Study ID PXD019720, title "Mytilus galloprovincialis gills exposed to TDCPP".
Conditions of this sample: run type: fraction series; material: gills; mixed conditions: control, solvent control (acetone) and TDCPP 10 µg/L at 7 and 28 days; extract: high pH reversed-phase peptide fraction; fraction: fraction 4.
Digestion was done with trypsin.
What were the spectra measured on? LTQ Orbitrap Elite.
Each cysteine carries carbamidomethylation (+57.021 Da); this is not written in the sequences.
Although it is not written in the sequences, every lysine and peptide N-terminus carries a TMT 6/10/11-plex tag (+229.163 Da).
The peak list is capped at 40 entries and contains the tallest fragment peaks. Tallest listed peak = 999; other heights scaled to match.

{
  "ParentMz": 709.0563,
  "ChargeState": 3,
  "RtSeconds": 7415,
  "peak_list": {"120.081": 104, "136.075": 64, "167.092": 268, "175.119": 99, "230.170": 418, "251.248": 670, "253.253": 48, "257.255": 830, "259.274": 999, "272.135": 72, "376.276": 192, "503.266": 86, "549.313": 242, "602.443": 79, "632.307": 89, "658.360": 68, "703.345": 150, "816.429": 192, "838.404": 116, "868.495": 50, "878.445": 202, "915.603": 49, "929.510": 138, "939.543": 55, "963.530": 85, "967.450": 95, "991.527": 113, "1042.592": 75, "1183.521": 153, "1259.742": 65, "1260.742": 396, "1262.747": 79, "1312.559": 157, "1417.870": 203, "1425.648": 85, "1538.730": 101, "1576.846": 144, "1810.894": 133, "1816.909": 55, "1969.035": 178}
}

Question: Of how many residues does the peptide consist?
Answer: 14 residues in total.

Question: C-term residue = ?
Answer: Arginine (R).

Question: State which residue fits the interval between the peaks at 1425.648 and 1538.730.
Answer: Here the gap is 113.082, a match for leucine or isoleucine (L/I) with its residue mass of 113.084.

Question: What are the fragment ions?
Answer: 120.081 immonium F | 175.119 y1 | 230.170 cleaved tag | 272.135 y2-NH3 | 549.313 y4 | 838.404 y7 | 967.450 y8 | 1183.521 y10 | 1312.559 y11 | 1425.648 y12 | 1538.730 y13 | 1576.846 b10

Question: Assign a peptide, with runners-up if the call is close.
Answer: KLLESEESSDLFNR
ID confidence: firm
Likely interfering peptide: QLSEELLK (2+, m/z 709.44): 376.276 y1 | 602.443 y3 | 816.429 b5 | 929.510 b6 | 1042.592 b7